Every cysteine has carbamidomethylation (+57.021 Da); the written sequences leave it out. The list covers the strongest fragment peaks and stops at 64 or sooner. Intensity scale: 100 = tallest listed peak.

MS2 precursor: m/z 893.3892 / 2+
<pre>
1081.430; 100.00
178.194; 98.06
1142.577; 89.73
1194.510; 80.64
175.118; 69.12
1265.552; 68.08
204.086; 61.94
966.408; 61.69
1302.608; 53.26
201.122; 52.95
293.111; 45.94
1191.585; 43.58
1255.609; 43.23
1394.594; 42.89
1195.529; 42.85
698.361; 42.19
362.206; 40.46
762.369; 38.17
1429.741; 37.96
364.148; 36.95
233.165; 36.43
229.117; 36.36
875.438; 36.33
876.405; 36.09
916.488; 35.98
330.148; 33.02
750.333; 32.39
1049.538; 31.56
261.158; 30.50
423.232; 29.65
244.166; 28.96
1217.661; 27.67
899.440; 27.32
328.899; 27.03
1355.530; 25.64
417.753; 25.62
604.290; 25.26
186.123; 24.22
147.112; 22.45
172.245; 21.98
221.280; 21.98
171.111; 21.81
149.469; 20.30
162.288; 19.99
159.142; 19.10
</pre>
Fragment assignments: y1 +R (175.12), y6 (750.33), y8 +SE (966.41), y9 +D (1081.43), y10 +I (1194.51), y11 +A (1265.55), y12 +E (1394.59), b2 +DL (229.12), a2 (201.12), internal-YEA (364.15)
Suggested sequence: DLYEAIDSEGHSYMR
Probability: 99%
Close rivals: none in contention
Mods: none | Formula: C76H112N20O28S | Theoretical neutral mass: 1784.7676 Da | Precursor error: -2.1 ppm | Bond coverage: 8 of 14 | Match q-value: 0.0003 | From protein: Small integral membrane protein 8 (SMIM8, Q96KF7) | Protein positions: 76-90 | Species: Homo sapiens | Precursor neutral mass: 1784.764 Da | Order not fixed by the main ion series: D1-L2, S8-E9, G10-M14

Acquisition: Sample origin: Homo sapiens. Recorded for this sample: material: retinal pigment epithelium, organelle-enriched fraction; clinical group: early AMD (Minnesota Grading System stage 2). Protein cleavage by trypsin. Data were collected on Orbitrap Fusion Lumos.